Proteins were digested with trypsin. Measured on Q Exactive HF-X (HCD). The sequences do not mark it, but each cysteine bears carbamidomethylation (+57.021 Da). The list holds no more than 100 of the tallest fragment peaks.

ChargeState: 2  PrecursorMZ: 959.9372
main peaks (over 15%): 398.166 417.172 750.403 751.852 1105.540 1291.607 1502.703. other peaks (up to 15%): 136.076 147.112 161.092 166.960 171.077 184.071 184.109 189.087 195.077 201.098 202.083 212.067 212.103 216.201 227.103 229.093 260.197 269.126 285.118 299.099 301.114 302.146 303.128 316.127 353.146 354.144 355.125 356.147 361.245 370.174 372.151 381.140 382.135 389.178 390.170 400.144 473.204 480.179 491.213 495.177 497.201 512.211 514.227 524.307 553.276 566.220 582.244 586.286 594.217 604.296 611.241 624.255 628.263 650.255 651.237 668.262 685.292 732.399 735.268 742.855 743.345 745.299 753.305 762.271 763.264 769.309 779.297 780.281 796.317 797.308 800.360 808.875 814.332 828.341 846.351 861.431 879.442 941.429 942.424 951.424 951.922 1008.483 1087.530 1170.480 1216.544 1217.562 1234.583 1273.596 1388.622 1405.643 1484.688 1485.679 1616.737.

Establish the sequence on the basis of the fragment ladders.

The 2+ precursor ion, m/z 959.9372, has neutral mass 1917.860 Da.

y fragments, read from the C-terminus, starting with one water and one proton (19.018):
y1 147.112: +128.094 = K
y2 260.197: +113.085 = L/I
y3 361.245: +101.048 = T
y4 524.307: +163.062 = Y
y6 750.403: +226.096 = perhaps E + P (order unknown)
y7 879.442: +129.039 = E
y8 1008.483: +129.041 = E
y9 1105.540: +97.057 = P
y10 1234.583: +129.043 = E
y11 1291.607: +57.024 = G
y12 1405.643: +114.036 = N
y13 1502.703: +97.060 = P
y14 1616.737: +114.034 = N
Interval from the last y ion to the full peptide (MH+): 302.13 = a gap of unknown composition

Series: b; read from: N-terminus; start: a proton (1.007):
b2 189.087: +188.080 = perhaps G + M, or S + T (order unknown)
b3 303.128: +114.041 = N
b4 417.172: +114.044 = N
b5 514.227: +97.055 = P
b6 628.263: +114.036 = N
b7 685.292: +57.029 = G
b8 814.332: +129.040 = E

These steps get as far as [gap 188.080]NNPNGEPEE[gap 226.096]YTLK, leaving the gaps open. Read L as L or I.

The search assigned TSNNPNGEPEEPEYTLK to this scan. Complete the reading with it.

Gap 188.080 -> TS (188.080)
Gap 226.096 -> PE (226.095)
Its calculated mass is 1917.859 Da, and the precursor gives 1917.860.

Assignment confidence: very high
Assignments: 136.076 [imm Y], 147.112 [y1], 161.092 [a2], 171.077 [b2-H2O], 184.071 [int(SN-H2O)], 184.109 [int(NP-CO)], 189.087 [b2], 201.098 [int(NN-CO)], 202.083 [int(SN)], 212.103 [int(NP)], 227.103 [int(EP)], 229.093 [int(NN)], 260.197 [y2], 269.126 [int(PNG)], 285.118 [b3-H2O], 301.114 [int(NGE)], 303.128 [b3], 316.127 [int(SNN)], 356.147 [int(EPE)], 361.245 [y3], 389.178 [a4], 398.166 [int(PNGE)], 400.144 [b4-NH3], 417.172 [b4], 491.213 [int(PEYT)], 497.201 [b5-NH3], 514.227 [b5], 524.307 [y4], 553.276 [y9++], 582.244 [int(PEEPE)], 604.296 [int(PEYTL)], 611.241 [b6-NH3], 628.263 [b6], 668.262 [b7-NH3], 685.292 [b7], 732.399 [y6-H2O], 742.855 [y13-H2O++], 743.345 [y13-NH3++], 745.299 [int(PEEPEY)], 750.403 [y6], 751.852 [y13++], 796.317 [b8-H2O], 797.308 [b8-NH3], 800.360 [y14-NH3++], 808.875 [y14++], 814.332 [b8], 861.431 [y7-H2O], 879.442 [y7], 951.424 [prec-NH3++], 951.922 [prec-NH3++ isotope], 1008.483 [y8], 1087.530 [y9-H2O], 1105.540 [y9], 1217.562 [y10-NH3], 1234.583 [y10], 1273.596 [y11-H2O], 1291.607 [y11], 1388.622 [y12-NH3], 1405.643 [y12], 1484.688 [y13-H2O], 1485.679 [y13-NH3], 1502.703 [y13], 1616.737 [y14]